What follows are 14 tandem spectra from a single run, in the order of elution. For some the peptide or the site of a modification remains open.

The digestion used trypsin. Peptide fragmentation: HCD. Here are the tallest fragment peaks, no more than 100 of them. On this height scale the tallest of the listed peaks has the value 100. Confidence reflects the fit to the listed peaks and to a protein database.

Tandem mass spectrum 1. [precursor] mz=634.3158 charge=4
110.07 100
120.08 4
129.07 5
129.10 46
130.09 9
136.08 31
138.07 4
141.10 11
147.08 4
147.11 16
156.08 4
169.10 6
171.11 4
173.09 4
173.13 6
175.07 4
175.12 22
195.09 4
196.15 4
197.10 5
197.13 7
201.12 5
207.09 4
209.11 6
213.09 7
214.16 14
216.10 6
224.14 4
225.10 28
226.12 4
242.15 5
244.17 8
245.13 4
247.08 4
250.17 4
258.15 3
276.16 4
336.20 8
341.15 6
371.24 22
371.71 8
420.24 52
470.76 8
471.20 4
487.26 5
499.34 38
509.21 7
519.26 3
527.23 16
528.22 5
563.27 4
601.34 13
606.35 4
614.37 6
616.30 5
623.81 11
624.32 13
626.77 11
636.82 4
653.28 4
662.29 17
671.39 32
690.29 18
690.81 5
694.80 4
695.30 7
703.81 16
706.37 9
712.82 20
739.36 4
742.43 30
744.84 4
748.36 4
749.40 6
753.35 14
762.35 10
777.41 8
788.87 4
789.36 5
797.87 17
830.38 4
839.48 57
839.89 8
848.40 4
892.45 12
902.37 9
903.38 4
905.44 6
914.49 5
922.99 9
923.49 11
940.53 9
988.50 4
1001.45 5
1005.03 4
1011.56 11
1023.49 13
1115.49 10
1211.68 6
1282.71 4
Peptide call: HSSSQYPDVNHATVATPAGDKPVR [very high]
Chemical formula: C108H168N34O37; Cleavages seen: 18 of 23; Specificity: one end was not made by the enzyme
Ion assignments: y1 175.12, y3 371.24, y4 499.34, y4++ 250.17, y5 614.37, y6 671.39, y6++ 336.20, y7 742.43, y7++ 371.71, y8 839.48, y8++ 420.24, y9 940.53, y9++ 470.76, y10 1011.56, y12 1211.68, y12++ 606.35, y13 1282.71, y18++ 922.99, b2 225.10, b5 527.23, b6 690.29, b8 902.37, b9 1001.45, b10 1115.49, b11++ 626.77, b12++ 662.29, b13++ 712.82, b14++ 762.35, b15++ 797.87, b16++ 848.40, y9-NH3 923.49, y18-NH3++ 914.49, b2-H2O 207.09, b5-H2O 509.21, b12-H2O++ 653.28, b13-H2O++ 703.81, b14-H2O++ 753.35, b15-H2O++ 788.87, b15-NH3++ 789.36, b16-NH3++ 839.89, a2 197.10, internal AG 129.07, internal PA-CO 141.10, internal SS-CO 147.08, internal PA 169.10, internal VA 171.11, internal AT 173.09, internal TV-CO 173.13, internal SS 175.07, internal PV 197.13, internal TV 201.12, internal HA 209.11, internal PD 213.09, internal SQ 216.10, internal PAG 226.12, internal PAGD 341.15, imm. H 110.07, imm. Y 136.08

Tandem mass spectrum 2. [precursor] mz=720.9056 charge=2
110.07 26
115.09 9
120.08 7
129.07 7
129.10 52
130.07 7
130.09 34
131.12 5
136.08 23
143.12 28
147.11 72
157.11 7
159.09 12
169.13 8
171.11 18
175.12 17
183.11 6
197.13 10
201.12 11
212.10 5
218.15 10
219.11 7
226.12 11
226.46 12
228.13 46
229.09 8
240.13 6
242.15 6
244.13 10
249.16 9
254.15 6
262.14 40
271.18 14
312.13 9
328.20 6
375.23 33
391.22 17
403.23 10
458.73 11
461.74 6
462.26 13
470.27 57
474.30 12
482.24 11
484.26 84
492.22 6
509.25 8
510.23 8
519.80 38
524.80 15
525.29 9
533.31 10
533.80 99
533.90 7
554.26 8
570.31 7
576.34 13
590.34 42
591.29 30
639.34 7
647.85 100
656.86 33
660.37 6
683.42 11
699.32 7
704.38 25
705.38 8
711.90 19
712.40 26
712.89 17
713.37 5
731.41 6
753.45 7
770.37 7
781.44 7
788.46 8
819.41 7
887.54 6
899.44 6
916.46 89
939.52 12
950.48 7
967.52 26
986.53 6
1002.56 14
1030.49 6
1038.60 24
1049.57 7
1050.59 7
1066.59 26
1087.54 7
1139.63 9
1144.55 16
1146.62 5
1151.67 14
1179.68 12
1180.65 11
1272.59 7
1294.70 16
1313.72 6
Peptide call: RSFK[Dimethyl]YAWVLDK [high]
Chemical formula: C70H105N17O16; Cleavages seen: 7 of 10
Ion assignments: y1 147.11, y2 262.14, y3 375.23, y4 474.30, y5 660.37, y6 731.41, y8 1050.59, b6 781.44, b6++ 391.22, b7 967.52, b7++ 484.26, b8 1066.59, b8++ 533.80, b9 1179.68, b9++ 590.34, b10 1294.70, b10++ 647.85, y1-H2O 129.10, y1-NH3 130.09, y2-H2O 244.13, y9-NH3 1180.65, b8-NH3 1049.57, b8-H2O++ 524.80, b8-NH3++ 525.29, b10-NH3++ 639.34, a7 939.52, a8 1038.60, p-H2O++ 711.90, p-NH3++ 712.40, imm. F 120.08, imm. Y 136.08, imm. W 159.09

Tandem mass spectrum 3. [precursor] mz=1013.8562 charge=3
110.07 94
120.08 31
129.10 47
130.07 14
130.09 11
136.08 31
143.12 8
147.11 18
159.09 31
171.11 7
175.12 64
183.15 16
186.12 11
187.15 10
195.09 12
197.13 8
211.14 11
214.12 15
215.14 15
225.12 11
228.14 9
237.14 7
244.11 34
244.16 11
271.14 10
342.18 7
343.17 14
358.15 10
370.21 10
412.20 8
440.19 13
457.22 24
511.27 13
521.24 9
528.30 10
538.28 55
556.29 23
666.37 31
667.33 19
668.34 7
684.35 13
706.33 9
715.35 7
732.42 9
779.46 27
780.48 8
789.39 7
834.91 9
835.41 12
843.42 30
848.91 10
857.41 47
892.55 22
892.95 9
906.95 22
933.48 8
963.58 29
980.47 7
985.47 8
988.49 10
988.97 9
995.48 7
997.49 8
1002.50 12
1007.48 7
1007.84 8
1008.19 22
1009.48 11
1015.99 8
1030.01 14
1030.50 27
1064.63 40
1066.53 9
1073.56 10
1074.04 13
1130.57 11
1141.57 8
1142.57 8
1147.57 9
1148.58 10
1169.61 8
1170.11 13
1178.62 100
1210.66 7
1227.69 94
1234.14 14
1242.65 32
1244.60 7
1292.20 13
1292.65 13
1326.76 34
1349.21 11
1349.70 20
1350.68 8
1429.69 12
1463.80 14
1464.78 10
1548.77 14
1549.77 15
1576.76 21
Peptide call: none found

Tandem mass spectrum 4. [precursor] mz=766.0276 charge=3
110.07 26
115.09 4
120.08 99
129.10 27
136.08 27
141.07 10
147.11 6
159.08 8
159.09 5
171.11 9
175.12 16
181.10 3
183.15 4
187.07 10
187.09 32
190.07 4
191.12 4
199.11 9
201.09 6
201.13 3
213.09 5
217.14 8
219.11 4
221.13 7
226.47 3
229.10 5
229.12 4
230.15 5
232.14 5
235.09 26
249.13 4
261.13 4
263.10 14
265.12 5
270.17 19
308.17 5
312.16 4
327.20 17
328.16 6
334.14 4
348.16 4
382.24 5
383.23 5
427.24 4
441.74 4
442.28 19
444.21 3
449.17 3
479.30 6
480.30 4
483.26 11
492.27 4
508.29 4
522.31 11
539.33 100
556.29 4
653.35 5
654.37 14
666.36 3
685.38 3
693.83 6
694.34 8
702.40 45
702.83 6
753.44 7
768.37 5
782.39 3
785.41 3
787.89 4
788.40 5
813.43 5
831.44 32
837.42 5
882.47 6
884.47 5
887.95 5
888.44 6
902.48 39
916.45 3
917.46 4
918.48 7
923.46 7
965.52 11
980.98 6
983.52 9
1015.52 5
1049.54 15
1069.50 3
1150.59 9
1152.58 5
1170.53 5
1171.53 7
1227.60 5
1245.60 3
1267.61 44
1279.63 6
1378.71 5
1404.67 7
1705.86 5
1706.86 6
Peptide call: ADFDATVGIHPTSAEEFVTMR selected as M+2 [high]
Chemical formula: C100H152N26O34S; Cleavages seen: 12 of 20
Ion assignments: y1 175.12, y5 653.35, y6 782.39, y9 1069.50, y11 1267.61, y12 1404.67, y14++ 787.89, y15++ 837.42, y16++ 887.95, y17++ 923.46, y18++ 980.98, b2 187.07, b3 334.14, b4 449.17, y12-H2O++ 693.83, a2 159.08, imm. H 110.07, imm. F 120.08, y12-H2O++ iso1 694.34, y14++ iso1 788.40

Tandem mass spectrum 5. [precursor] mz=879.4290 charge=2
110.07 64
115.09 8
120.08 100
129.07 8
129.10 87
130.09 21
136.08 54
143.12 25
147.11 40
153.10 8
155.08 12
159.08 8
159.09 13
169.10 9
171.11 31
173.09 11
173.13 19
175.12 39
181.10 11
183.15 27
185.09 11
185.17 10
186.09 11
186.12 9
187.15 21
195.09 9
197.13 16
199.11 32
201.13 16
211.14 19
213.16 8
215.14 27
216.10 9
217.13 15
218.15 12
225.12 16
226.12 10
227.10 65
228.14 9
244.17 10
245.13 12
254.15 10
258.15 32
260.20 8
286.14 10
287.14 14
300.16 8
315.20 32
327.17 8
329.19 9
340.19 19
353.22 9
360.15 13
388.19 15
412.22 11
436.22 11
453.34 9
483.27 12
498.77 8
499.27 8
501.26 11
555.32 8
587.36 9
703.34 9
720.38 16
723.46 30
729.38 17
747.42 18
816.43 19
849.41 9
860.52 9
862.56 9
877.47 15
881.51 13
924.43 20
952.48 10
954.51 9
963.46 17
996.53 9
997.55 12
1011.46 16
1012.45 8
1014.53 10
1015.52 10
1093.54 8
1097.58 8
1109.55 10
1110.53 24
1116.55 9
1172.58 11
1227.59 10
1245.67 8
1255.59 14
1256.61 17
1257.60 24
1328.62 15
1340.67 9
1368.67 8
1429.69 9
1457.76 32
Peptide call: SGLATAFFNEGNLSMAK [very high]
Chemical formula: C77H120N20O25S; Cleavages seen: 11 of 16
Ion assignments: y1 147.11, y2 218.15, y4 436.22, y7 720.38, y8 849.41, y9 963.46, y10 1110.53, y11 1257.60, y12 1328.62, y13 1429.69, b3 258.15, b4 329.19, b6 501.26, y1-H2O 129.10, y1-NH3 130.09, y2-NH3 201.13, y7-NH3 703.34, b5-H2O 412.22, b6-H2O 483.27, imm. F 120.08

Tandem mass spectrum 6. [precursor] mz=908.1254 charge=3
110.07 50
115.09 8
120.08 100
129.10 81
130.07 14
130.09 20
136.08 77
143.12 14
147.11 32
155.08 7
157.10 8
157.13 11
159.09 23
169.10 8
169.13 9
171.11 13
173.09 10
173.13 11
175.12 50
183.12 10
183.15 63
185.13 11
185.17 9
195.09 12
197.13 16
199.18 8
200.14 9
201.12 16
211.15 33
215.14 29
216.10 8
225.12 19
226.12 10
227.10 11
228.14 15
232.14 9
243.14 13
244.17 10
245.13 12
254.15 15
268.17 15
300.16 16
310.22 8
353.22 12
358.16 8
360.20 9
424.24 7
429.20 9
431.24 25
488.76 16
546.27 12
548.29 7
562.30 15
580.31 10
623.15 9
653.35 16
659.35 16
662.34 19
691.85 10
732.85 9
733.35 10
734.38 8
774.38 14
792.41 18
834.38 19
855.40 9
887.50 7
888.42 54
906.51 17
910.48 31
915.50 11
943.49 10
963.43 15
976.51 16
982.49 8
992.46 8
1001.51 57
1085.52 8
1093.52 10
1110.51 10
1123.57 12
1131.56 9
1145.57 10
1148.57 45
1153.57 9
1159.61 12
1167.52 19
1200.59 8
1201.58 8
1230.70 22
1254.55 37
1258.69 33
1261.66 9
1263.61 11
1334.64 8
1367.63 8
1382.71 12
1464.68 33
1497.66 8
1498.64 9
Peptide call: VGYNPDK[Trimethyl]VPFVPISGFEGDNMIER [moderate]
Ion assignments: y1 175.12, y4 548.29, y5 662.34, y7 834.38, y8 963.43, y9 1110.51, y10 1167.52, y11 1254.55, y12 1367.63, y13 1464.68, y13++ 732.85, b2 157.10, b8 915.50, b10 1159.61, b10++ 580.31, b11 1258.69, b21++ 1153.57, b22-NH3++ 1201.58, a2 129.10, a8 887.50, a11 1230.70, internal VPI 310.22, imm. F 120.08, imm. Y 136.08, y13++ iso1 733.35

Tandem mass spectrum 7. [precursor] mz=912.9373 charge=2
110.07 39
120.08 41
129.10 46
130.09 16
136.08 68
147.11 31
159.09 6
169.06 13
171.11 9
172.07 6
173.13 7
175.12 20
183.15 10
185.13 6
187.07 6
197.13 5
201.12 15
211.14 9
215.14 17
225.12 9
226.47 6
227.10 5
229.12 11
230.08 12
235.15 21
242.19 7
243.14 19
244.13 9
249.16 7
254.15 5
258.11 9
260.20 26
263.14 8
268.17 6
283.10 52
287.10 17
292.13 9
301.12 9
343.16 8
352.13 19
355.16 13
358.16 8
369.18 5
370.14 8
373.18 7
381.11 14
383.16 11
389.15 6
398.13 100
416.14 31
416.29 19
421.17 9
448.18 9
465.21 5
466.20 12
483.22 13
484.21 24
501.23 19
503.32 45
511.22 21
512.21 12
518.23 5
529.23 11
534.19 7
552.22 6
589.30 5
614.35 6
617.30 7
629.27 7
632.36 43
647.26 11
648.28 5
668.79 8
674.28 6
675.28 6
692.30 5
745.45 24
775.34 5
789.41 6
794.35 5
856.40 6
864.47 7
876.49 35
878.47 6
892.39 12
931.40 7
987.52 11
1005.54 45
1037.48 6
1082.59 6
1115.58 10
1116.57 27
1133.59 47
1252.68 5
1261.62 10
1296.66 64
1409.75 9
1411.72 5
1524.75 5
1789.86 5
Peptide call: EGNDLYQEMIESGVIK [moderate]
Ion assignments: y1 147.11, y2 260.20, y4 416.29, y5 503.32, y6 632.36, y7 745.45, y8 876.49, y9 1005.54, y10 1133.59, y11 1296.66, y12 1409.75, y13 1524.75, b2 187.07, b3 301.12, b4 416.14, b5 529.23, b6 692.30, y1-H2O 129.10, y1-NH3 130.09, y2-H2O 242.19, y6-H2O 614.35, y9-H2O 987.52, y10-H2O 1115.58, y10-NH3 1116.57, b2-H2O 169.06, b3-H2O 283.10, b4-H2O 398.13, b5-H2O 511.22, b5-NH3 512.21, b6-H2O 674.28, b6-NH3 675.28, b8-H2O 931.40, a5 501.23, internal GN 172.07, internal DL-CO 201.12, internal IE-CO 215.14, internal IE-H2O 225.12, internal DL 229.12, internal ND 230.08, internal IE 243.14, internal SGV 244.13, internal QE 258.11, internal GND 287.10, internal YQ 292.13, internal NDL 343.16, internal ESGV 373.18, internal QEM 389.15, internal YQE 421.17, internal YQEM 552.22, imm. Y 136.08

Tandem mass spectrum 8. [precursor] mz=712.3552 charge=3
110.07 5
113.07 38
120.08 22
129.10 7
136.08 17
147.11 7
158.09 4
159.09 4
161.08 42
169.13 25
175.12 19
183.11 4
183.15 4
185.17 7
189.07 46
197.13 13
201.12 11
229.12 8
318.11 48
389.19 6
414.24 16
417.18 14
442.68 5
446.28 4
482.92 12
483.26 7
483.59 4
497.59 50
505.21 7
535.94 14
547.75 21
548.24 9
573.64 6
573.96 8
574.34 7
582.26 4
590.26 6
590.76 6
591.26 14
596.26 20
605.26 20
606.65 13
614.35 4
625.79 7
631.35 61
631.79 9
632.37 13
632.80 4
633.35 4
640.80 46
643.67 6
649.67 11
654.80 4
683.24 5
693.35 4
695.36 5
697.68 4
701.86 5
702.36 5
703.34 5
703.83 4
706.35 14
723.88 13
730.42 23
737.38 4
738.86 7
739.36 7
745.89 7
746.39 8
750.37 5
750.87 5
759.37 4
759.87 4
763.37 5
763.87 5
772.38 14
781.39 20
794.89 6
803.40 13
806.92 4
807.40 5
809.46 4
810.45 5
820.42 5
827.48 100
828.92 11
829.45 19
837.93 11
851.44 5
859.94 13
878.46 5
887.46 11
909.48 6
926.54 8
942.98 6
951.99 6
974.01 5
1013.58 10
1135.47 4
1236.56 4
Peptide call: GMEVIDTGAPLSVPVGGATLGR, carrying a potassium ion in place of a proton (+37.956 Da) at an undetermined site [low]; or GMEVIDTGAPISVPVGGATLGR with a potassium ion in place of a proton (+37.956 Da) (unlocalised) [low]
The sequence fits with Ile and with Leu.
Ion assignments (top candidate): y1 175.12, y4 446.28, y6 574.34, y7 631.35, y8 730.42, y9 827.48, y9++ 414.24, y10 926.54, y11 1013.58, y17++ 803.40, y18++ 859.94, y19++ 909.48, y19+++ 606.65, y20++ 974.01, y20+++ 649.67, y21+++ 693.35, b2 189.07, b3 318.11, b4 417.18, b6 683.24, y1-NH3 158.09, y9-H2O 809.46, y9-NH3 810.45, y17-NH3++ 794.89, y18-NH3++ 851.44, a2 161.08, a4 389.19, p-H2O+++ 706.35, internal PVGGAT 483.26

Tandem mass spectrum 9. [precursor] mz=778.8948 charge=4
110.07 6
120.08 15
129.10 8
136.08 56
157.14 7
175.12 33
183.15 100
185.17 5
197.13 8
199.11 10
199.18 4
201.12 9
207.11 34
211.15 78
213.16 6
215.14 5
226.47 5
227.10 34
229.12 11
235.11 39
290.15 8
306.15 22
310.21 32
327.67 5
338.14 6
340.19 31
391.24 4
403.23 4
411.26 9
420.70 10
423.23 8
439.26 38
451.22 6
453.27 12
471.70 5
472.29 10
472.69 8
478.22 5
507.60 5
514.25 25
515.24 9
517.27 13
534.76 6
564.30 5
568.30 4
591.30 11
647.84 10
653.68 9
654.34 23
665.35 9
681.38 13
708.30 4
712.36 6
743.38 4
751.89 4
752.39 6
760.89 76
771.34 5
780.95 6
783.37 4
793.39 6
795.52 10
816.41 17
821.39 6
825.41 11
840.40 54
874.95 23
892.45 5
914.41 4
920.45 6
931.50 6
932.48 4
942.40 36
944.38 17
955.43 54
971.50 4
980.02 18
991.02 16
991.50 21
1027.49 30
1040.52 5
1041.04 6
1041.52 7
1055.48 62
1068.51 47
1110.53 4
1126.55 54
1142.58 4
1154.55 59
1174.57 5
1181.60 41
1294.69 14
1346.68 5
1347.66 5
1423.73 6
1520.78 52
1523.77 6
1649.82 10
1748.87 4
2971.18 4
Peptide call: YAAISQDNGLVPIVEPEILLDGEHNIDR and a sodium ion in place of a proton (+21.982 Da), position not fixed by the fragments [high]
Ion assignments: y1 175.12, y2 290.15, y3 403.23, y4 517.27, y5 654.34, y5++ 327.67, y6 783.37, y7 840.40, y7++ 420.70, y8 955.43, y8++ 478.22, y9 1068.51, y9++ 534.76, y10 1181.60, y10++ 591.30, y11 1294.69, y11++ 647.84, y12 1423.73, y12++ 712.36, y13 1520.78, y13++ 760.89, y13+++ 507.60, y14 1649.82, y14++ 825.41, y15 1748.87, y15++ 874.95, y16++ 931.50, y17++ 980.02, y17+++ 653.68, b2 235.11, b3 306.15, b7 771.34, b9 942.40, b10 1055.48, b11 1154.55, y13-H2O++ 751.89, y13-NH3++ 752.39, y14-H2O++ 816.41, y17-NH3++ 971.50, b13-H2O 1346.68, a2 207.11, a10 1027.49, a11 1126.55, internal PI-CO 183.15, internal LV-CO 185.17, internal VP 197.13, internal EP-CO 199.11, internal IS 201.12, internal PI 211.15, internal LV 213.16, internal EP 227.10, internal VE 229.12, internal LVP 310.21, internal PEI 340.19, internal PIVE 439.26, internal PEIL 453.27, internal PIVEPE 665.35, internal PEILLD 681.38, imm. H 110.07, imm. Y 136.08

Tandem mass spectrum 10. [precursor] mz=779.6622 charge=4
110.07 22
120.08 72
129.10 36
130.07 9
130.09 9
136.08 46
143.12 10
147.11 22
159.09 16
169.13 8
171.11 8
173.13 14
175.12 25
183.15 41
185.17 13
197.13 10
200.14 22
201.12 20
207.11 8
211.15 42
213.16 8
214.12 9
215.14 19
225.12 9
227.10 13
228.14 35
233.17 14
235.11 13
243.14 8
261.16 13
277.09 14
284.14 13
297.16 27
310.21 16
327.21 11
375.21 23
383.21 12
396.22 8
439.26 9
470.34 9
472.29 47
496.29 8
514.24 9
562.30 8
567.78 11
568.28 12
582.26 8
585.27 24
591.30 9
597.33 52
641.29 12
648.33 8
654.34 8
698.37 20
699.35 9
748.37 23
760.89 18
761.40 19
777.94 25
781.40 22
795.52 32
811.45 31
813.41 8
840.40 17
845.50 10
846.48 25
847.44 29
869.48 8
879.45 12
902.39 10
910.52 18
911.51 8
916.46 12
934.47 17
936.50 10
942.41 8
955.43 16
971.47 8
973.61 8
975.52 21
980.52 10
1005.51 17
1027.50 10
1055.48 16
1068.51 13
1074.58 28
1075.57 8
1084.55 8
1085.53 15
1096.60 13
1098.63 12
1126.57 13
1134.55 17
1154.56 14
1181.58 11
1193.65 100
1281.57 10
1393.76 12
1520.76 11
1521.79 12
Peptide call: KGGAFTGEVSAEM[Oxidation]LVNLSIPWVILGHSER selected as M+2 [high]
Chemical formula: C139H221N37O42S; Cleavages seen: 14 of 28
Ion assignments: y1 175.12, y5 585.27, y7 811.45, y8 910.52, y9 1096.60, y10 1193.65, y10++ 597.33, y12 1393.76, b6 562.30, b8 748.37, b9 847.44, b10 934.47, b11 1005.51, b12 1134.55, b12++ 567.78, b13 1281.57, b13++ 641.29, b28+++ 980.52, y5-H2O++ 284.14, b4-NH3 297.16, b10-H2O 916.46, internal LVN 327.21, internal PWV 383.21, imm. H 110.07, imm. F 120.08, imm. W 159.09, b12++ iso1 568.28

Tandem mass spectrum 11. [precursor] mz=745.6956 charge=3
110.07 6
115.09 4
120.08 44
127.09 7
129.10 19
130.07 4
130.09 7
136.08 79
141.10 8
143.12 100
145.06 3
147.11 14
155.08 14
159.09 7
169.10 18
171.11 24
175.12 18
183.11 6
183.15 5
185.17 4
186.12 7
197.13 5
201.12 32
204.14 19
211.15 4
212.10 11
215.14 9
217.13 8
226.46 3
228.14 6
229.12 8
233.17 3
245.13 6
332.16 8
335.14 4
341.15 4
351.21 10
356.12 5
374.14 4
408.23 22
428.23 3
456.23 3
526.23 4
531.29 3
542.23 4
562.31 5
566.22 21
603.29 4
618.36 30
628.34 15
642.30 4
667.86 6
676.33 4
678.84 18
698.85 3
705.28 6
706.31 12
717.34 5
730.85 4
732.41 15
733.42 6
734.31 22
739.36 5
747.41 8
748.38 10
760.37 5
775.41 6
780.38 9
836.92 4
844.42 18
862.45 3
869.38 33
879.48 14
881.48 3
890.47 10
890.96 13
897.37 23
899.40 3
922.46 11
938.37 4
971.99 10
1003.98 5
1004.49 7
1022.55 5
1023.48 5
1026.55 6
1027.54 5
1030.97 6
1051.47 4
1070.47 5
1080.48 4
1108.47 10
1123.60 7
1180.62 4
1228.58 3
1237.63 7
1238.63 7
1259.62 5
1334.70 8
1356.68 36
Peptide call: unidentified

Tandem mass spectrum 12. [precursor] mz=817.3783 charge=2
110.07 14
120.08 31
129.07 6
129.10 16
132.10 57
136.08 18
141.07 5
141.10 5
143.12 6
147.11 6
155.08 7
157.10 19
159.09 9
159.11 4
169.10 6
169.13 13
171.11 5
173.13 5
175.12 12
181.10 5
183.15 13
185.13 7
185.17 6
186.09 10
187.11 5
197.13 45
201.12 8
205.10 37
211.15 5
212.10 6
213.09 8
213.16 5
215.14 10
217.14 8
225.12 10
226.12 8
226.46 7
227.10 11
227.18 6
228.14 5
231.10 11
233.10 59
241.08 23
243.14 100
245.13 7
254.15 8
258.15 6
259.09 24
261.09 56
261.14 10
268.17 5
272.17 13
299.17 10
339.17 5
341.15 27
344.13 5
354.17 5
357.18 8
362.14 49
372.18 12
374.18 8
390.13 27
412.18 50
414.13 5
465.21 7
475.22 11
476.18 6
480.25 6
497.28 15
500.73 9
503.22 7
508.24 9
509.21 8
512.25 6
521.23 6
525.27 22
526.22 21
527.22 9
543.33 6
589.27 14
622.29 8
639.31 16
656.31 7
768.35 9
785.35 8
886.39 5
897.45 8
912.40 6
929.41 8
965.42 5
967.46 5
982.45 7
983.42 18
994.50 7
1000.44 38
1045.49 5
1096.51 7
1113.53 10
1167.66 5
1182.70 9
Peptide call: TMEINPENAIMEEL [very high]
Chemical formula: C68H112N16O26S2; Cleavages seen: 9 of 13; Specificity: one end was not made by the enzyme
Ion assignments: y1 132.10, y2 261.14, y4 521.23, y9 1045.49, b2 233.10, b3 362.14, b4 475.22, b5 589.27, b8 929.41, b9 1000.44, b10 1113.53, y2-H2O 243.14, y3-H2O 372.18, y4-H2O 503.22, b3-H2O 344.13, b9-NH3 983.42, b10-NH3 1096.51, a2 205.10, internal NAI 299.17, internal EIN-H2O 339.17, internal NPE 341.15, internal EIN 357.18, internal MEI 374.18, internal MEE 390.13, internal PENA 412.18, internal PENAI 525.27, internal PENAIM 656.31

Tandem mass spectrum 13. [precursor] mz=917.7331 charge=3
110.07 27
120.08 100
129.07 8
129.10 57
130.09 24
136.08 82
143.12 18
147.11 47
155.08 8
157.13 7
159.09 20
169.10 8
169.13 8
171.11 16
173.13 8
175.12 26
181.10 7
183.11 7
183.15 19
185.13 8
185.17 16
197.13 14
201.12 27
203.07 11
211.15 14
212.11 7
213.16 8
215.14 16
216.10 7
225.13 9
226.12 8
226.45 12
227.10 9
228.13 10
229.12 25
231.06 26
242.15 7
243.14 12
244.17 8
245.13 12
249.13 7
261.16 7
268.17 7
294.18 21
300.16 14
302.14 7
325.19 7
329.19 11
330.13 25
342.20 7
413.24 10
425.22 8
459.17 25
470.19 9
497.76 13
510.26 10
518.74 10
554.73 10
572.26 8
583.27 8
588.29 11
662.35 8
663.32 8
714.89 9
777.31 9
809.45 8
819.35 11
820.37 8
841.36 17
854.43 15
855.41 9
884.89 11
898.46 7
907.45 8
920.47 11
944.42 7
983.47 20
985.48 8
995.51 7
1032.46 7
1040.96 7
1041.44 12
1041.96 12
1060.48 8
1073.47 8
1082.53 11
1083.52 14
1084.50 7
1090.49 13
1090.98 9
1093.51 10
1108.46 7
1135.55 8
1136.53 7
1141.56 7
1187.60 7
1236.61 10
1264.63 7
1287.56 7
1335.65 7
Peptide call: DDVELVAVNDPFISTDYMTYMFK with a potassium ion in place of a proton (+37.956 Da) (unlocalised) [high]
Ion assignments: y1 147.11, y2 294.18, y3 425.22, y4 588.29, y6 820.37, y17++ 1040.96, y18++ 1090.49, b2 231.06, b3 330.13, b4 459.17, b5 572.26, b10 1108.46, y1-H2O 129.10, y1-NH3 130.09, a2 203.07, a3 302.14, internal VEL 342.20, internal ELVA 413.24, imm. F 120.08, imm. Y 136.08

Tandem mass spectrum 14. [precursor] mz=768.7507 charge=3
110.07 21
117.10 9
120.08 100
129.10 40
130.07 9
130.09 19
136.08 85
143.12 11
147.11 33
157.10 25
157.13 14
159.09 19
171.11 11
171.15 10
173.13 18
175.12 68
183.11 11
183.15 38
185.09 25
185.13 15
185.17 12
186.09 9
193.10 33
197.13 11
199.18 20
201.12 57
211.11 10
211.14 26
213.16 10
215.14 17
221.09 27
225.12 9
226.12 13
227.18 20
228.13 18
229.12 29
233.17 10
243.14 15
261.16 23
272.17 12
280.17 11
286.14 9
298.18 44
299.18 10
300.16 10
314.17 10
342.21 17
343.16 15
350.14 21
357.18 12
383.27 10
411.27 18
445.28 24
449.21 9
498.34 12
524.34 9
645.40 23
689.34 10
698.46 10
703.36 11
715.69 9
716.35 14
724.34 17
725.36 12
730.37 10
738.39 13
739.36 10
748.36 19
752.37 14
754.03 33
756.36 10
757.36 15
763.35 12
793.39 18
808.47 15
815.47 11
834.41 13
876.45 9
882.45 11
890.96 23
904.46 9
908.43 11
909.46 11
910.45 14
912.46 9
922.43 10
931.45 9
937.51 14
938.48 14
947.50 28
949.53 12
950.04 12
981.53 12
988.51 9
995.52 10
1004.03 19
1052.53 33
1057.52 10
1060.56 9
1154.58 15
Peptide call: SPLLIIAEDVTGEALATLVVNK + a calcium ion in place of two protons (+37.947 Da) (site open) [low]
Ion assignments: y1 147.11, y2 261.16, y16++ 834.41, y17++ 890.96, y18++ 947.50, y19++ 1004.03, b2 185.09, b3 298.18, b4 411.27, b5 524.34, y1-H2O 129.10, y1-NH3 130.09, y14-H2O++ 725.36, y17-NH3++ 882.45, y18-H2O++ 938.48, y19-NH3++ 995.52, b3-H2O 280.17, a2 157.10, a4 383.27